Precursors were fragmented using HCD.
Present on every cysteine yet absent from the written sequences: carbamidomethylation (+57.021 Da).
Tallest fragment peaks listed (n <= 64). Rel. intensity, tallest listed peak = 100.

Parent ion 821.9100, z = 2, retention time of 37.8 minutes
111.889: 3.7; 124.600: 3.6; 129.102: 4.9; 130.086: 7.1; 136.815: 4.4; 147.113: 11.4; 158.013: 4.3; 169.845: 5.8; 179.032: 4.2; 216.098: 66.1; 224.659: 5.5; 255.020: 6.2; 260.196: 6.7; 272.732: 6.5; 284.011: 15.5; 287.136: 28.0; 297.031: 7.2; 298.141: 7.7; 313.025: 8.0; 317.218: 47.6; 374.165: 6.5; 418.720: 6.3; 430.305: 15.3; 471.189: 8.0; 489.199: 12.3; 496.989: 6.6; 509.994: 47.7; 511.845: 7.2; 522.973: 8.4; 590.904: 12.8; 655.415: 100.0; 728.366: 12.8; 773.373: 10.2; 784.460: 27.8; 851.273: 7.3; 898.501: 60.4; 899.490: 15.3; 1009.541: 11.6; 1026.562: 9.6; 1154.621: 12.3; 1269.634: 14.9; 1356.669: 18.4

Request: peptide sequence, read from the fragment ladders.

Precursor m/z = 821.9100, charge = 2+, neutral mass = 1641.805 Da.

Start at 19.018 (water plus a proton) and follow the y series from the C-terminus:
y1 147.113: +128.095 = K
y2 260.196: +113.083 = L/I
y3 317.218: +57.022 = G
y4 430.305: +113.087 = L/I
y6 655.415: +225.110 = a mass that would fit P + Q
y7 784.460: +129.045 = E
y8 898.501: +114.041 = N
y9 1026.562: +128.061 = Q
y10 1154.621: +128.059 = Q
y11 1269.634: +115.013 = D
y12 1356.669: +87.035 = S
What remains between the final y ion and the whole peptide (MH+)? 286.14 = an unread stretch

The b-ion series, read from the N-terminus, with a start of 1.007 (one proton):
b2 216.098: +215.091 = a mass that would fit N + T, or Q + S
b3 287.136: +71.038 = A
b4 374.165: +87.029 = S
b5 489.199: +115.034 = D

Result: <gap 215.091>ASDQQNE<gap 225.110>LGLK, incomplete where a mass is shown. L = Leu or Ile.

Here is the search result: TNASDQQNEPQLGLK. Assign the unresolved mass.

TN weighs 215.091, for the gap of 215.091.
PQ weighs 225.111, for the gap of 225.110.
Peptide mass: 1641.796 Da (calculated).

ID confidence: firm, 99%
Fragment ions: {"y1-H2O+": 129.102, "y1-NH3+": 130.086, "y1+": 147.113, "b2+": 216.098, "y2+": 260.196, "b3+": 287.136, "y3+": 317.218, "b4+": 374.165, "y4+": 430.305, "b5-H2O+": 471.189, "b5+": 489.199, "y6+": 655.415, "y7+": 784.460, "y8+": 898.501, "y9-NH3+": 1009.541, "y9+": 1026.562, "y10+": 1154.621, "y11+": 1269.634, "y12+": 1356.669}